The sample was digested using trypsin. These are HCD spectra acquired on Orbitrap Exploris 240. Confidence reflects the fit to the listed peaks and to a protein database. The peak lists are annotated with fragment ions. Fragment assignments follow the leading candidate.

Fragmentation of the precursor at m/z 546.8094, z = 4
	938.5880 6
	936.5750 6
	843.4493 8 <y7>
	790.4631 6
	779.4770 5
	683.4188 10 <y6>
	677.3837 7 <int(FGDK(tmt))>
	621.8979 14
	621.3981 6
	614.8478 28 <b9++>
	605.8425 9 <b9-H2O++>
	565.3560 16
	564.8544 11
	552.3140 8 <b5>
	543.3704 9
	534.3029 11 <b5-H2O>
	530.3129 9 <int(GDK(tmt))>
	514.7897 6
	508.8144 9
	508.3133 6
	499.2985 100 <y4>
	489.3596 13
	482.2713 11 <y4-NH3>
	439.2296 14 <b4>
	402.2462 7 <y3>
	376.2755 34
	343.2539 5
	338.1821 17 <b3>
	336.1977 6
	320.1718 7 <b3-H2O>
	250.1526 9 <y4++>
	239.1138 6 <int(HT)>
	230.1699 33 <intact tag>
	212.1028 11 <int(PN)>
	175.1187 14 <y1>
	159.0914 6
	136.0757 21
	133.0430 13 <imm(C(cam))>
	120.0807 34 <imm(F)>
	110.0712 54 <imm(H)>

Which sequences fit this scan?
SLHTLFGDK(tmt)LC(cam)AIPNLR
Confidence: 0.99

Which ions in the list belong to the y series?
y1, y3, y4, y6 and y7.

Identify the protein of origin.
Albumin (Alb, P07724), residues 89 to 105.

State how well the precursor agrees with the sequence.
Computed m/z 546.8095, giving -0.1 ppm error.

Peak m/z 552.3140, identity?
Ion: b5. m/z: 552.3140. Corresponds to the first 5 residues (SLHTL), charge 1+.